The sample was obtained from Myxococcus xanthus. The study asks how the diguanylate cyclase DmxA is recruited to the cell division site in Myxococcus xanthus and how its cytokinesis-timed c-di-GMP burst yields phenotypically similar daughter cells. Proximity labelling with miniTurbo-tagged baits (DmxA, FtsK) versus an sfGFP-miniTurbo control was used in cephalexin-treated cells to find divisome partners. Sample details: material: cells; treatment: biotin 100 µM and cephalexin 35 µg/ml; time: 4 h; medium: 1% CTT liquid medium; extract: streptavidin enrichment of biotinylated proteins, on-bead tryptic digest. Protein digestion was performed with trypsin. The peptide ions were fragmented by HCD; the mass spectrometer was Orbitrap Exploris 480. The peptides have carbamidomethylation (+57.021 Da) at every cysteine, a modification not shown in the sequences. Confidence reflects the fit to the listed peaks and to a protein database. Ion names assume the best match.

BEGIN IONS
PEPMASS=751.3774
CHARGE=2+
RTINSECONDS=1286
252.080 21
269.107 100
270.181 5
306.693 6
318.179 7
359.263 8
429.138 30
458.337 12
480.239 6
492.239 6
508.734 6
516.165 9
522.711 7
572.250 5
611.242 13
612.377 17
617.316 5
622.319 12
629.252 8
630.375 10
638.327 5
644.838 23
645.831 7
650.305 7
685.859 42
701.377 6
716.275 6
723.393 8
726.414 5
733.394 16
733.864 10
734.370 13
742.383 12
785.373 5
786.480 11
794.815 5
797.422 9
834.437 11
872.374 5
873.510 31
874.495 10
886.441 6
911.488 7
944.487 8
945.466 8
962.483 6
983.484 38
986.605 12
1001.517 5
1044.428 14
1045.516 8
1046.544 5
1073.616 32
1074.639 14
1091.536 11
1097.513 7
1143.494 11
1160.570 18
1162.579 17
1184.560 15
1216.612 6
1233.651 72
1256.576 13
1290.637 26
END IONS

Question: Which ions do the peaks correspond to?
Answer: 269.107 -> b2; 1233.651 -> y12; 685.859 -> y13 2+; 1073.616 -> y11; 873.510 -> y9; 429.138 -> b3; 612.377 -> y6-H2O; 1044.428 -> b10; 611.242 -> b5-H2O; 1256.576 -> b12; 458.337 -> y4; 742.383 -> precursor-H2O 2+; 986.605 -> y10; 1143.494 -> b11; 786.480 -> y8; 630.375 -> y6; 516.165 -> b4; 629.252 -> b5; 359.263 -> y3; 522.711 -> b10 2+; 716.275 -> b6; 1216.612 -> y12-NH3; 572.250 -> b11 2+; 872.374 -> b8

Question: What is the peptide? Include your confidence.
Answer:
- MHCSISGVGDVLVK (high, 99%)
Probable co-eluting peptide: AFVSNPTYAAGEFK, charge 2, m/z 751.37; its peaks: 318.179 -> b3; 622.319 -> y6; 983.484 -> y9; 1184.560 -> y11